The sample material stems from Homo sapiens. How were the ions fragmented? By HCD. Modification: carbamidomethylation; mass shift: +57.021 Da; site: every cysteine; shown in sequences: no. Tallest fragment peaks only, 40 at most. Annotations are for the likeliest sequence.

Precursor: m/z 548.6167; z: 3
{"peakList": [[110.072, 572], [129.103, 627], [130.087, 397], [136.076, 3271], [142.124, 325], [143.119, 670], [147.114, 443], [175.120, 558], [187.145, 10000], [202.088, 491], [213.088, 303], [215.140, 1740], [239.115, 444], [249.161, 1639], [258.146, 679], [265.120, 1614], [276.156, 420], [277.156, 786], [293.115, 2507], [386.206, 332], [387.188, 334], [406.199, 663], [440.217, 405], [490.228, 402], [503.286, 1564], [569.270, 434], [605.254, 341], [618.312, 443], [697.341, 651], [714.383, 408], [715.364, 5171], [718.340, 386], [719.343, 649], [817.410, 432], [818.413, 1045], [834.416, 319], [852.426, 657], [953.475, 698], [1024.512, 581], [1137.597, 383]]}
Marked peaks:
187.145 → a2
715.364 → y6
136.076 → imm. Y
293.115 → int YE
215.140 → b2
249.161 → int LY-CO
265.120 → int YE-CO
503.286 → y4
277.156 → int LY
953.475 → y8
258.146 → y2-H2O
406.199 → int LYE
852.426 → y7
129.103 → y1-H2O
1024.512 → y9
110.072 → imm. H
239.115 → int TH
618.312 → y5
147.114 → y1
276.156 → y2
440.217 → int PDVQ
130.087 → y1-NH3
1137.597 → y10
387.188 → y3-NH3
386.206 → y3-H2O
834.416 → y7-H2O
213.088 → int PD
Sequence: TLYELATHPDVQQ[Deamidated]K (0.98)
Modifications: deamidation on Q13
Chemical formula: C73H114N18O25
Mass error: +4.9 ppm
Matched intensity: 84%
Protein's organism: Homo sapiens
Measured neutral mass: 1642.828 Da